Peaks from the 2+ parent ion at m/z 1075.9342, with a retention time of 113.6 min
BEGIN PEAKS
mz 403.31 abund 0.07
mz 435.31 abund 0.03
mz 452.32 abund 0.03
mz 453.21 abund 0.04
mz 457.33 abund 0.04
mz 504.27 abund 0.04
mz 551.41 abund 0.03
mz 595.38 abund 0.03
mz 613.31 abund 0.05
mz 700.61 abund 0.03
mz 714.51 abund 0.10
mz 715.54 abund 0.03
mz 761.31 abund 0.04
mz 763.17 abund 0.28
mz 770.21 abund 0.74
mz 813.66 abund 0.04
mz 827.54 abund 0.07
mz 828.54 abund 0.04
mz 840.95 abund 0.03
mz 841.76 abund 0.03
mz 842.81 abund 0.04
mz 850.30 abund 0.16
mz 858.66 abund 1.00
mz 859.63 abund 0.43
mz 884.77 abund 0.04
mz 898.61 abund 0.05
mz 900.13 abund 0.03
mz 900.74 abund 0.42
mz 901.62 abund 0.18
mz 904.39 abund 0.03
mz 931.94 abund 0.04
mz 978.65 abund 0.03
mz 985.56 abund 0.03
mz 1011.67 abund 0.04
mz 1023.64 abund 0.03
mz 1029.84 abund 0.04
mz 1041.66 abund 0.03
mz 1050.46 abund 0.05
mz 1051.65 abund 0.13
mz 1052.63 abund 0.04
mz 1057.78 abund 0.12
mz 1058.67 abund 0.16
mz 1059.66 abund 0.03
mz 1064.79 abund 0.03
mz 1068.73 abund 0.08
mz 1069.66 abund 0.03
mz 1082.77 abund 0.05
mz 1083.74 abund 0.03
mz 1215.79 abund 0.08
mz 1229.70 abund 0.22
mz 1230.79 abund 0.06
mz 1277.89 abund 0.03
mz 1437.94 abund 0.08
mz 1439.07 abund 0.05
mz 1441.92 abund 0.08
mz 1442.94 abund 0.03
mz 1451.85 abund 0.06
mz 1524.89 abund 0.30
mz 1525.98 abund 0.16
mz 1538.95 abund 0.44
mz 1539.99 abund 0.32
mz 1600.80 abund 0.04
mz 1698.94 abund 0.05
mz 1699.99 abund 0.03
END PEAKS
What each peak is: 435.31 -> b3-18 | 453.21 -> b3 | 551.41 -> y4 | 595.38 -> b4-18 | 613.31 -> b4 | 714.51 -> y5 | 715.54 -> y5 13C | 770.21 -> y13^2 | 827.54 -> y6 | 828.54 -> y6 13C | 850.30 -> y14^2 | 898.61 -> y7 | 904.39 -> b7-18 | 985.56 -> y8 | 1011.67 -> y16^2 | 1041.66 -> a8 | 1051.65 -> b8-18 | 1052.63 -> b8-18 13C | 1064.79 -> y9-18 | 1082.77 -> y9 | 1083.74 -> y9 13C | 1229.70 -> y10 | 1230.79 -> y10 13C | 1437.94 -> b12 | 1439.07 -> b12 13C | 1441.92 -> y12 | 1442.94 -> y12 13C | 1538.95 -> y13 | 1539.99 -> y13 13C | 1600.80 -> b13 | 1698.94 -> y14 | 1699.99 -> y14 13C
Peptide candidates:
* EC(cam)YC(cam)PPDFPSALYC(pam)DSR (0.70)
* other (0.30)
Neutral mass: 2149.854 Da

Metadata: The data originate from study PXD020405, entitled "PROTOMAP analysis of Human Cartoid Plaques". The analysed material came from Homo sapiens. Experimental condition: material: carotid atherosclerotic plaque tissue; clinical group: carotid atherosclerosis; method: SDS-PAGE in-gel tryptic digest, label-free LC-MS/MS; fraction: gel band 9. Protein cleavage by trypsin. Which fragmentation method? CID. Fragment tolerance: 0.5 m/z.